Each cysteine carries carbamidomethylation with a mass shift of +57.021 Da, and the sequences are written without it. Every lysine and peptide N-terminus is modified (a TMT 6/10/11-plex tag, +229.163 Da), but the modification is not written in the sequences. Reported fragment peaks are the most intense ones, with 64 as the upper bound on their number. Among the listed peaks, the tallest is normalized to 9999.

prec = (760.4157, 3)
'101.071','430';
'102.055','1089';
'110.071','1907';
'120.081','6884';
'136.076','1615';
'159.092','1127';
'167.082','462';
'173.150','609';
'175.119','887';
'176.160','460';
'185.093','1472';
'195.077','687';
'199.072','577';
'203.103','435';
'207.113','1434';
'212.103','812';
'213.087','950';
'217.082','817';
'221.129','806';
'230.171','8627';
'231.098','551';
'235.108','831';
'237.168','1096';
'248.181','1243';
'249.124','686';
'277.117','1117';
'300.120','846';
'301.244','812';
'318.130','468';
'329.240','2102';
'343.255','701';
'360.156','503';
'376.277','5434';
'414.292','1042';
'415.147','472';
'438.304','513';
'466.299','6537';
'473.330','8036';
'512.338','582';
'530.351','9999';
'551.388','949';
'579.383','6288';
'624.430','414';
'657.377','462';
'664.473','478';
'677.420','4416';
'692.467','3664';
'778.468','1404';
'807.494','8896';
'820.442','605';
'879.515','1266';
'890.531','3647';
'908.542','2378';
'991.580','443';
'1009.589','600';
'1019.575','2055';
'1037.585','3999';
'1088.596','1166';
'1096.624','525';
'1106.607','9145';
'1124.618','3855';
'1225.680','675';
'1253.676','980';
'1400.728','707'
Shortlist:
* VHILDTESFETTFGPK (near certain, 99%)
Modifications: only the fixed ones | Calculated mass: 2278.2251 Da | Mass error: +0.1 ppm | Intensity explained: 89% | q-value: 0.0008 | Protein: Nucleolar GTP-binding protein 2 (GNL2, Q13823) | Location: 132-147 | Species: Homo sapiens | Measured neutral mass: 2278.225 Da
Ion assignments: 530.351 y3, 1106.607 b8-H2O, 807.494 b5, 230.171 whole tag, 473.330 y2, 120.081 imm(F), 466.299 b2, 579.383 b3, 376.277 y1, 677.420 y4, 1037.585 b7, 1124.618 b8, 692.467 b4, 890.531 b6-H2O, 908.542 b6, 329.240 b1, 1019.575 b7-H2O, 110.071 imm(H), 185.093 int TT-H2O, 207.113 int SF-CO, 778.468 y5, 879.515 y6, 277.117 int FE, 237.168 y2^2+, 102.055 imm(E), 1253.676 b9-H2O, 213.087 int TE-H2O, 551.388 a3, 300.120 int TES-H2O, 235.108 int SF, 217.082 int DT, 301.244 a1, 221.129 int TF-CO, 1400.728 b10, 249.124 int TF, 1009.589 a7, 512.338 y3-H2O, 199.072 int DT-H2O, 231.098 int TE, 1096.624 a8, 438.304 a2, 664.473 a4, 318.130 int TES, 203.103 int TT

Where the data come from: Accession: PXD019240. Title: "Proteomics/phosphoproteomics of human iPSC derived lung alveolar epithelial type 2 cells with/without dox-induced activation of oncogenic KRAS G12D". Sample from Homo sapiens. Conditions of this sample: strain: iPSC line with NKX2-1 GFP and SFTPC tdTomato reporters; material: iPSC-derived alveolar epithelial type 2 cells; genotype: doxycycline-inducible KRAS G12D in AAVS1; extract: whole proteome; tmt mix: doxycycline vs vehicle. Protein digestion was performed with trypsin. MS/MS acquired on Q Exactive HF-X. The software merged each recognised isotope cluster into one peak at charge 1.